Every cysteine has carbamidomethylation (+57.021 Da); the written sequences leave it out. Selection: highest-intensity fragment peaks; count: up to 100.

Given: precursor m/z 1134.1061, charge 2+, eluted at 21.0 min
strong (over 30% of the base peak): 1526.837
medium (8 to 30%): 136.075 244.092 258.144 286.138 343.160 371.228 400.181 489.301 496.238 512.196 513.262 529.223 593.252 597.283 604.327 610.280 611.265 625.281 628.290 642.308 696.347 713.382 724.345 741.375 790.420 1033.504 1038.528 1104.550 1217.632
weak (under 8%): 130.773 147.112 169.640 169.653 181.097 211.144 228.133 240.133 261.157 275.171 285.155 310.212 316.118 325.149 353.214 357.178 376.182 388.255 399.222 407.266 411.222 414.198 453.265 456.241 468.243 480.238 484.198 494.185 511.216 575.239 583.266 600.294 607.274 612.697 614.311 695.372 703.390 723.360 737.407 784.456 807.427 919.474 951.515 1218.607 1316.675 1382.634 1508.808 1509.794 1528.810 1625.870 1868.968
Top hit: IN[+0.9840]GINEVPLVIANESVDTLQK - 80%
Interpreted peaks: 1526.837 [y14], 343.160 [NEV internal], 1217.632 [y11], 244.092 [NE internal], 741.375 [b7], 1104.550 [y10], 713.382 [a7], 642.308 [b6], 496.238 [b5-NH3], 724.345 [b7-NH3], 790.420 [y7], 489.301 [y4], 371.228 [y3-NH3], 625.281 [b6-NH3], 286.138 [b3], 400.181 [N[+0.9840]GIN internal], 1033.504 [y9], 258.144 [a3], 604.327 [y5], 513.262 [b5], 1509.794 [y14-NH3], 310.212 [VPL internal], 357.178 [INE internal], 723.360 [b7-H2O], 614.311 [a6], 456.241 [INEV internal], 1508.808 [y14-H2O], 285.155 [GIN internal], 325.149 [NEV-H2O internal], 211.144 [PL internal], 951.515 [b9], 388.255 [y3], 1868.968 [y17], 703.390 [y6], 275.171 [y2], 228.133 [IN internal], 399.222 [b4], 919.474 [y8], 414.198 [GINE internal], 147.112 [y1]

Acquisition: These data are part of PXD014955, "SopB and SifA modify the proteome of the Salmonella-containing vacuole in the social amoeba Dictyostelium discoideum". Species listed for the study: Dictyostelium discoideum and Salmonella enterica subsp. enterica serovar Typhimurium str. 14028S. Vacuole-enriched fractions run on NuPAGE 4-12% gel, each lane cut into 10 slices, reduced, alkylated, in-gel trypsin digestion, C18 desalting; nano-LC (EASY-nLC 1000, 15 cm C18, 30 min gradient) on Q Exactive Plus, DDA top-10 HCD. Proteins were digested with trypsin. Peptides were fragmented with HCD.